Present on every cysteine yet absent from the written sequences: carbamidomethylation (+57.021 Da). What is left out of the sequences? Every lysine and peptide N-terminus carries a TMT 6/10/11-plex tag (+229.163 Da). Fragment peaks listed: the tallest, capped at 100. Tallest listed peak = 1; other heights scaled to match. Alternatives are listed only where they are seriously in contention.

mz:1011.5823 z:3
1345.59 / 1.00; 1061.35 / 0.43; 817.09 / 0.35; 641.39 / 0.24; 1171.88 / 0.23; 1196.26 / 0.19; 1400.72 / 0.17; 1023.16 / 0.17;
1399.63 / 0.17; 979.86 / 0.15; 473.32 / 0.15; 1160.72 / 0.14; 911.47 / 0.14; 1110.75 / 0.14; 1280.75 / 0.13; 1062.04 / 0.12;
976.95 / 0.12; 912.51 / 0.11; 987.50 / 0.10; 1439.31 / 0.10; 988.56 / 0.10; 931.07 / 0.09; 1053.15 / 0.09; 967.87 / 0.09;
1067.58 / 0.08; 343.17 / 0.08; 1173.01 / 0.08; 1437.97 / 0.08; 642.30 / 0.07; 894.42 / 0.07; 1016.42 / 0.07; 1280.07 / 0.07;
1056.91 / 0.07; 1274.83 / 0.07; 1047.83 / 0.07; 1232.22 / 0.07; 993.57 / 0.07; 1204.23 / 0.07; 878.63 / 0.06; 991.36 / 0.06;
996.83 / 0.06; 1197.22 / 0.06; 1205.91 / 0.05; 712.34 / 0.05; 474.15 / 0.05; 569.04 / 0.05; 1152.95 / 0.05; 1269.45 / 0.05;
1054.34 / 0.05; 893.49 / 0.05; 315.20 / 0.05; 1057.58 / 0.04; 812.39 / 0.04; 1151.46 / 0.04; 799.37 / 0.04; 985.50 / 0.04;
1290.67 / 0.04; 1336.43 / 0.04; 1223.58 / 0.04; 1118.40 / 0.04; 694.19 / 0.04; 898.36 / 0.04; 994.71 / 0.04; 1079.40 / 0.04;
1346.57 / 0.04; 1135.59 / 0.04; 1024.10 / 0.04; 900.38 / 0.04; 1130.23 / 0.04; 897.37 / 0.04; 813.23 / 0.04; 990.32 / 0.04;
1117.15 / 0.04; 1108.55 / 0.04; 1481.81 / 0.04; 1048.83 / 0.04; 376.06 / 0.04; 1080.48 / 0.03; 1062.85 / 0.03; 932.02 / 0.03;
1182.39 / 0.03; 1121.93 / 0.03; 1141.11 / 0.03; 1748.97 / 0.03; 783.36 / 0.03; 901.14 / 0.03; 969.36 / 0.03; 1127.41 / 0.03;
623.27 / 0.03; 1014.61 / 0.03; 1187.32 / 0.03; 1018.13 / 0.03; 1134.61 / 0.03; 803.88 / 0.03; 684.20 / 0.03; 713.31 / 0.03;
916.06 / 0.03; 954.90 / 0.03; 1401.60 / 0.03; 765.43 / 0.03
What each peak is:
  473.32 y2 +PK
  641.39 y4 +PA
  712.34 y5 +A
  799.37 y6 +S
  987.50 y8 +ST
  1399.63 y12
  976.95 y15 2+ +PVK
  1061.35 y17 2+ +PA
  1110.75 y18 2+ +V
  1232.22 y20 2+ +NE
  1345.59 y22 2+ +PE
  343.17 b1 +I
  812.39 b5
  911.47 b6 +V
  817.09 b11 2+
  1023.16 b15 2+
  1117.15 b17 2+ +ST
  1160.72 b18 2+ +S
  1196.26 b19 2+ +A
  893.49 b6-H2O
  894.42 b6-NH3
  315.20 a1
  474.15 y2 iso1
  642.30 y4 iso1
  713.31 y5 iso1
  1400.72 y12 iso1
Match: IPENEVPAPVKPVTDSTSAPAPK via the M+1 peak (good)
Chemical formula: C128[13C]12H230N29[15N]3O41
Calculated monoisotopic mass: 3030.7210 Da
Taxon: Homo sapiens
Observed mass: 3031.725 Da (M+1 peak)
Residues the ladder does not order: P2-E3, N4-E5, P7-A8, P9-K11, P12-D15, S16-T17, P20-A21, P22-K23

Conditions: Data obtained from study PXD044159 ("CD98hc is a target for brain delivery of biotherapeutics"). Sample origin: Homo sapiens. enzyme=trypsin. Mass spectrometer Orbitrap Fusion, fragmentation CID. Fragment masses are of low resolution, good to about 0.5 m/z.